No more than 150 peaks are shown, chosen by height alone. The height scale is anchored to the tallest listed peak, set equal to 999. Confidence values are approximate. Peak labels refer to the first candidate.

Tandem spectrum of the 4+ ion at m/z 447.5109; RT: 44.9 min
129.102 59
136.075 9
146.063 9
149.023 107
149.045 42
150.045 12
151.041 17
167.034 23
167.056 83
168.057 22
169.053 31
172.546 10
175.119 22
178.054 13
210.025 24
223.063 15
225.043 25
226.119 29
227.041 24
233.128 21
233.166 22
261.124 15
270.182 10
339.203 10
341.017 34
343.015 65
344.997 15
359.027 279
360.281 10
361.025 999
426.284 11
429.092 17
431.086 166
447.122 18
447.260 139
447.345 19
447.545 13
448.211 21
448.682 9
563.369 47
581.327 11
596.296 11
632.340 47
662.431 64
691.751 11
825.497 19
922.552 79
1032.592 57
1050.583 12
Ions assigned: a2 = 129.102; Y immonium = 136.075; y1 = 175.119; b3 = 270.182; y4 = 563.369; y9-H2O^2+ = 581.327; y5 = 662.431; y6 = 825.497; y7 = 922.552
Top hit: GVLPQLEQPYVFIKR
ID confidence: 90%
Mods: none
Chemical formula: C85H135N21O21
Calculated mass: 1786.0141 Da
Error: +0.2 ppm
Bonds covered: 6 of 14
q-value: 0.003
Neutral mass: 1786.014 Da
Order taken from the database: G1-L3, P4-Q8, F12-K14

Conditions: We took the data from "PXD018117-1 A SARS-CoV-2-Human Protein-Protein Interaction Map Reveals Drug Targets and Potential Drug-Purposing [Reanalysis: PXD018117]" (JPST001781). The protease here was trypsin. The mass spectrometer was Q Exactive Plus.